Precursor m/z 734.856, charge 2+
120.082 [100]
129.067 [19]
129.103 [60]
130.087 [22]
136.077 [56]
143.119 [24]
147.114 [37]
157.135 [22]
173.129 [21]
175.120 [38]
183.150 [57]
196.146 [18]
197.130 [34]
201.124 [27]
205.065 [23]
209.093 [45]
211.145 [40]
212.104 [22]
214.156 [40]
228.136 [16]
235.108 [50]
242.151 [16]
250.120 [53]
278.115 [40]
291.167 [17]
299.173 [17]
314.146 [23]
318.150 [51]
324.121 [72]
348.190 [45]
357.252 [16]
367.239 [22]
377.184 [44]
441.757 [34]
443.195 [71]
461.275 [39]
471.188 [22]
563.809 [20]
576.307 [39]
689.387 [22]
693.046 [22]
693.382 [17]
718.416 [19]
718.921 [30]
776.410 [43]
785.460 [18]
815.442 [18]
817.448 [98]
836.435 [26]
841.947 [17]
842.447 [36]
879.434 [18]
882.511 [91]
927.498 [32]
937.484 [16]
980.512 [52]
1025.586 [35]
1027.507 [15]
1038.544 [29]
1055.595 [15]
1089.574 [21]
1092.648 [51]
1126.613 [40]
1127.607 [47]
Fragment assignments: 147.114: y1 | 291.167: y3 | 348.190: y4 | 461.275: y5 | 576.307: y6 | 689.387: y7 | 817.448: y9 | 980.512: y10 | 129.103: y1-18 | 130.087: y1-17 | 209.093: b2-18 | 324.121: b3-18 | 471.188: b4-18 | 242.151: GAI internal | 120.082: immonium F | 136.077: immonium Y
Top candidate: EPDFYGAIDIGSGK
Estimated confidence: very strong
PTMs: none; Cleavages seen: 8 of 13; Order not shown by the fragments: E1-F4, G6-A7, S12-G13

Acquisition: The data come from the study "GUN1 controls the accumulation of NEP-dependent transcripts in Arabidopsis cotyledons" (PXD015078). The sample was sourced from Arabidopsis thaliana. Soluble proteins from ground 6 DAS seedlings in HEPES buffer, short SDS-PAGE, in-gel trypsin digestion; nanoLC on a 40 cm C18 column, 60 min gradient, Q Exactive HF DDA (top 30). The sample: strain: Col-0; genotype: wild type; material: seedlings (cotyledons); treatment: lincomycin; time: 6 days after sowing; extract: soluble protein fraction. Enzyme: trypsin.